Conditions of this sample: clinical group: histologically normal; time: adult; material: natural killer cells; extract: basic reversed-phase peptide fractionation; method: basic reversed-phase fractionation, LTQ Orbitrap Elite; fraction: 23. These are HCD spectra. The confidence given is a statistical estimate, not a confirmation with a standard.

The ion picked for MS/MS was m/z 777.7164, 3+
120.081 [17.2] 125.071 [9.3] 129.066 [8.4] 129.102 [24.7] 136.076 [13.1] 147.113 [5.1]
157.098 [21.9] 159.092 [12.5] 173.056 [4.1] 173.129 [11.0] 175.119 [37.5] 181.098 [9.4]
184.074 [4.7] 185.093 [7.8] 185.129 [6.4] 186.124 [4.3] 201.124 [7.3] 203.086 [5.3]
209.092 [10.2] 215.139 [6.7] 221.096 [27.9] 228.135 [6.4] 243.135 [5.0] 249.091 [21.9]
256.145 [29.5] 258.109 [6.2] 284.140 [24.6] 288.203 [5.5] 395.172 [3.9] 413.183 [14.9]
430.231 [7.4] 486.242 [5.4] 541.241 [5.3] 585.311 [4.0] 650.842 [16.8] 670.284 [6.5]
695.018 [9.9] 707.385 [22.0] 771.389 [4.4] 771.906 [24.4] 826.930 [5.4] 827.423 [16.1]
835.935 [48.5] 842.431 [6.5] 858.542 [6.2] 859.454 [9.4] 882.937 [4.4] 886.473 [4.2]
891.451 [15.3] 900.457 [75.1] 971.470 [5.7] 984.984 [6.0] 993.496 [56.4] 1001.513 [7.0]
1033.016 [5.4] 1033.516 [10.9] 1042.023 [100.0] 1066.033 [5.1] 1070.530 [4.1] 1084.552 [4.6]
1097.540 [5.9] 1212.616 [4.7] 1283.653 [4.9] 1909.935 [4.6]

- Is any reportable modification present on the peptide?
  Yes, report oxidation on M1.

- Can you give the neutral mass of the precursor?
  From (m/z − 1.00728) × 3 we get 2330.127 Da.

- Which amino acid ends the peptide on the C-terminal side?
  Residue: arginine (R).

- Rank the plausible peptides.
  #1 M(ox)TPWEQELAQLEAWVGRDR (confident, 99%)

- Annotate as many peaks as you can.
  y1 +R = 175.12, y7 = 859.45, y7++ = 430.23, y11++ = 650.84, y12++ +L = 707.39, y13++ +E = 771.91, y14++ +Q = 835.94, y15++ +E = 900.46, y16++ +W = 993.50, y17++ +P = 1042.02, y17+++ = 695.02, b2 +M(ox)T = 249.09, y4-NH3 = 486.24, y4-H2O++ = 243.14, y5-NH3 = 585.31, y6-NH3 = 771.39, y7-NH3 = 842.43, y8-NH3 = 971.47, y9-NH3 = 1084.55, y10-NH3 = 1212.62, y11-NH3 = 1283.65, y14-H2O++ = 826.93, y14-NH3++ = 827.42, y15-H2O++ = 891.45, y16-NH3++ = 984.98, y17-H2O++ = 1033.02, y17-NH3++ = 1033.52, b2-CH4SO = 185.09, a2 = 221.10, VG-CO internal = 129.10, VG internal = 157.10, LA internal = 185.13, PW-CO internal = 256.15, EQ internal = 258.11, PW internal = 284.14, PWE-H2O internal = 395.17, PWE internal = 413.18, PWEQ internal = 541.24, PWEQE internal = 670.28, imm. W = 159.09